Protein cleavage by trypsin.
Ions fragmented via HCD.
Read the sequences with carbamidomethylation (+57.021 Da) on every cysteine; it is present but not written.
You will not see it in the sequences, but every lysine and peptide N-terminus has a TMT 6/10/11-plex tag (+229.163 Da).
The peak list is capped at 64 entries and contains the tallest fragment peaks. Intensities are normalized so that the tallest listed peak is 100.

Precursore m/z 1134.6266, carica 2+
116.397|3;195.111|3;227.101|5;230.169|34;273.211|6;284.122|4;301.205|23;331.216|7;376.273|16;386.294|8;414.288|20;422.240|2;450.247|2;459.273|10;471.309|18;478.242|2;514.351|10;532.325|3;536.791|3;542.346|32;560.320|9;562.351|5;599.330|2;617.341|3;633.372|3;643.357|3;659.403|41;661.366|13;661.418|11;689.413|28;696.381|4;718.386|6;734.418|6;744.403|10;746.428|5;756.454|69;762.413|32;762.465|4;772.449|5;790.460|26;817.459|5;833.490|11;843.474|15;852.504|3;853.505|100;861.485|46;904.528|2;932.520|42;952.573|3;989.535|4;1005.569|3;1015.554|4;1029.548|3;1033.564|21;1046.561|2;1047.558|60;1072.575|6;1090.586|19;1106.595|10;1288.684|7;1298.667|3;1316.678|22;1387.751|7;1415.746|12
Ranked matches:
1. TQTTTVATGPEVPPPWK, 99%
Modified residues: only the fixed ones; Molecular formula: C98[13C]8H168N22[15N]2O30; Theoretical neutral mass: 2267.2567 Da; Matched intensity: 66%; Bond coverage: 15 of 16; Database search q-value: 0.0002; Order not shown by the fragments: P10-E11
Fragment matches:
116.397|3 ?;195.111|3 internal-PP;227.101|5 internal-PE;230.169|34 whole tag;273.211|6 ?;284.122|4 internal-GPE;301.205|23 ?;331.216|7 b1;376.273|16 y1;386.294|8 ?;414.288|20 ?;422.240|2 ?;450.247|2 ?;459.273|10 b2;471.309|18 ?;478.242|2 internal-PPPW;514.351|10 ?;532.325|3 a3;536.791|3 ?;542.346|32 ?;560.320|9 b3;562.351|5 y2;599.330|2 ?;617.341|3 ?;633.372|3 a4;643.357|3 b4-H2O;659.403|41 y3;661.366|13 b4;661.418|11 ?;689.413|28 ?;696.381|4 ?;718.386|6 ?;734.418|6 a5;744.403|10 b5-H2O;746.428|5 ?;756.454|69 y4;762.413|32 b5;762.465|4 ?;772.449|5 ?;790.460|26 ?;817.459|5 ?;833.490|11 a6;843.474|15 b6-H2O;852.504|3 ?;853.505|100 y5;861.485|46 b6;904.528|2 a7;932.520|42 b7;952.573|3 y6;989.535|4 ?;1005.569|3 a8;1015.554|4 b8-H2O;1029.548|3 ?;1033.564|21 b8;1046.561|2 ?;1047.558|60 ?;1072.575|6 b9-H2O;1090.586|19 b9;1106.595|10 ?;1288.684|7 a11;1298.667|3 b11-H2O;1316.678|22 b11;1387.751|7 a12;1415.746|12 b12